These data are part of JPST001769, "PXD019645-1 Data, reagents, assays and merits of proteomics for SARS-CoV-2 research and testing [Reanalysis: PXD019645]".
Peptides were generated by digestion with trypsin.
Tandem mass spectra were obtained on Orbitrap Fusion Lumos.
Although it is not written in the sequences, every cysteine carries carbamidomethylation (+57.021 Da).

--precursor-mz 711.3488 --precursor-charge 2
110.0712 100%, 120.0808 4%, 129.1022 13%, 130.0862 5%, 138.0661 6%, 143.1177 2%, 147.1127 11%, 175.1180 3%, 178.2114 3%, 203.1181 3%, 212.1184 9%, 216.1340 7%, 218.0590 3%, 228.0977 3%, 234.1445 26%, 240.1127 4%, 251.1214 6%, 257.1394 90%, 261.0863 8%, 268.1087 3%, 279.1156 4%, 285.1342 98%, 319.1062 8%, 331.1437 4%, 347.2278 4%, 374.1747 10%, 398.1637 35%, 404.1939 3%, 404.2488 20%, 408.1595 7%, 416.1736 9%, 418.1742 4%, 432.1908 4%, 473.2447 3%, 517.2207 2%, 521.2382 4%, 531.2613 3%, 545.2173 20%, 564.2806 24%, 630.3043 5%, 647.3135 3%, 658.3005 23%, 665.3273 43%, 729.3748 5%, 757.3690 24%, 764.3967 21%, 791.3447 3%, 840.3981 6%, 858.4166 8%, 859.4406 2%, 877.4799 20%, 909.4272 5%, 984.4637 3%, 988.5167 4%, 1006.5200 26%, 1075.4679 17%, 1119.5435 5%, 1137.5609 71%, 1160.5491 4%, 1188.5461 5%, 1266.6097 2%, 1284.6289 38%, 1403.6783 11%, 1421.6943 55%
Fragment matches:
m/z 147.1127: y1
m/z 234.1445: y2
m/z 347.2278: y3
m/z 404.2488: y4
m/z 564.2806: y5
m/z 665.3273: y6
m/z 764.3967: y7
m/z 877.4799: y8
m/z 1006.5200: y9
m/z 1137.5609: y10
m/z 1284.6289: y11
m/z 285.1342: b2
m/z 416.1736: b3
m/z 545.2173: b4
m/z 658.3005: b5
m/z 757.3690: b6
m/z 858.4166: b7
m/z 1075.4679: b9
m/z 1188.5461: b10
m/z 129.1022: y1-H2O
m/z 130.0862: y1-NH3
m/z 216.1340: y2-H2O
m/z 647.3135: y6-H2O
m/z 988.5167: y9-H2O
m/z 1119.5435: y10-H2O
m/z 1266.6097: y11-H2O
m/z 398.1637: b3-H2O
m/z 840.3981: b7-H2O
m/z 257.1394: a2
m/z 517.2207: a4
m/z 630.3043: a5
m/z 729.3748: a6
m/z 1160.5491: a10
m/z 1421.6943: precursor
m/z 218.0590: internal-CG
m/z 251.1214: internal-FM-CO
m/z 279.1156: internal-FM
m/z 319.1062: internal-TCG
m/z 331.1437: internal-CGL
m/z 374.1747: internal-MEL
m/z 408.1595: internal-FME
m/z 418.1742: internal-VTCG
m/z 432.1908: internal-TCGL
m/z 473.2447: internal-MELV
m/z 521.2382: internal-FMEL
m/z 110.0712: immonium H
m/z 120.0808: immonium F
First choice: HFMELVTCGLSK
Probability: 99%
Molecular formula: C62H100N16O18S2 | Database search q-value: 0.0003 | Neutral mass: 1420.683 Da